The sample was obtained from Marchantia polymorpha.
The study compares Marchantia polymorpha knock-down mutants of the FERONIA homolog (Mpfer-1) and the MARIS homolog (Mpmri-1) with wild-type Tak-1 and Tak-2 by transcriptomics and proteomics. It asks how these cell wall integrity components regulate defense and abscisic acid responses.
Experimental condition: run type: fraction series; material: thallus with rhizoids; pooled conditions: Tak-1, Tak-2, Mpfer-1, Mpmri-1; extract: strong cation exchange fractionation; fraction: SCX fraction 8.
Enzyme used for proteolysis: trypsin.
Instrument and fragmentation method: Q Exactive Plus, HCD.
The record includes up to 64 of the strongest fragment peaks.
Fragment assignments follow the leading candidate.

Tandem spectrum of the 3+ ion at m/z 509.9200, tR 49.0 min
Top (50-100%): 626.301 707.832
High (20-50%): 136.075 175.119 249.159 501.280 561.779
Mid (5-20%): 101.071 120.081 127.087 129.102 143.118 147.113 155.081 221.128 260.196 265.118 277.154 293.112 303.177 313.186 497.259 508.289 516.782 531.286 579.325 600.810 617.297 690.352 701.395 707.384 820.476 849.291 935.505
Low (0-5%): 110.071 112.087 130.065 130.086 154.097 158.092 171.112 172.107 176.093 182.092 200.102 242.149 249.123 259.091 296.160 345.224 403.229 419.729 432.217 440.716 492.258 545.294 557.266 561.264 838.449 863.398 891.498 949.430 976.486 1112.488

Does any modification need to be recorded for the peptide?
No modifications to list.

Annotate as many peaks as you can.
- y1, 175.119
- y2, 303.177
- y3, 432.217
- y4, 561.264
- y6++, 440.716
- y7++, 497.259
- y8++, 561.779
- y9++, 626.301
- y10++, 707.832
- b2, 277.154
- y1-NH3, 158.092
- y6-NH3, 863.398
- y7-NH3, 976.486
- y9-H2O++, 617.297
- a2, 249.159
- int EE, 259.091
- int YE-CO, 265.118
- int YE, 293.112
- immonium Q, 101.071
- immonium R-NH3, 112.087
- immonium Y, 136.075

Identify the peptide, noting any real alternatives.
* IYEELYREEQR - firm